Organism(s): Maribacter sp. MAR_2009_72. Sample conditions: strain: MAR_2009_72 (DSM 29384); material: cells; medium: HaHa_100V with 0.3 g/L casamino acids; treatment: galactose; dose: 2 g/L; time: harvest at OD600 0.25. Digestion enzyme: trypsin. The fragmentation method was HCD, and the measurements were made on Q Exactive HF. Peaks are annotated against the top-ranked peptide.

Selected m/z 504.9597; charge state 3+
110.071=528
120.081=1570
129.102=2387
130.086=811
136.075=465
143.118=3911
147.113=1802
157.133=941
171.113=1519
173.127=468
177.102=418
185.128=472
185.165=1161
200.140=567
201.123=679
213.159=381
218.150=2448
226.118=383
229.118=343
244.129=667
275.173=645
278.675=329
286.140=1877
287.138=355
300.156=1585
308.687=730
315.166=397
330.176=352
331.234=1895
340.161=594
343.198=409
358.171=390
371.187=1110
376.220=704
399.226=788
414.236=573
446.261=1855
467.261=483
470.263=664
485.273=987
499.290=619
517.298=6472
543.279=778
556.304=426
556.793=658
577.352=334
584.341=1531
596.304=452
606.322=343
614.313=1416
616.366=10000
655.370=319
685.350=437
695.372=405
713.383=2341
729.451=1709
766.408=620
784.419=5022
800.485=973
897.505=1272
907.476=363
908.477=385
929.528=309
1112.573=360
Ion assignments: y1+ +K 147.113, y2+ +A 218.150, y3+ +L 331.234, y4+ +D 446.261, y5+ +A 517.298, y6+ +V 616.366, y6++ 308.687, y7+ +I 729.451, y8+ +A 800.485, y9+ +E 929.528, b2+ +GI 171.113, b3+ +D 286.140, b4+ +K 414.236, b5+ +A 485.273, b6+ +V 584.341, b7+ +E 713.383, b8+ +A 784.419, b9+ +I 897.505, y1-H2O+ 129.102, y1-NH3+ 130.086, y2-H2O+ 200.140, y2-NH3+ 201.123, b5-H2O+ 467.261, b7-H2O+ 695.372, b8-H2O+ 766.408, a2+ 143.118, AI-CO internal 157.133, AI internal 185.128, IV-CO internal 185.165, IV internal 213.159, ID internal 229.118, DK internal 244.129, AVE internal 300.156, DKA internal 315.166, IVAD internal 399.226
Suggested sequence: GIDKAVEAIVADLAK (prob. 99%)
Molecular formula: C67H117N17O22
Mass error: +0.9 ppm
Matched intensity: 79%
Bonds covered: 13 of 14
Protein: Chaperonin GroEL (groEL, A0ABY0TZC6)
Measured neutral mass: 1511.857 Da
Residues the ladder does not order: G1-I2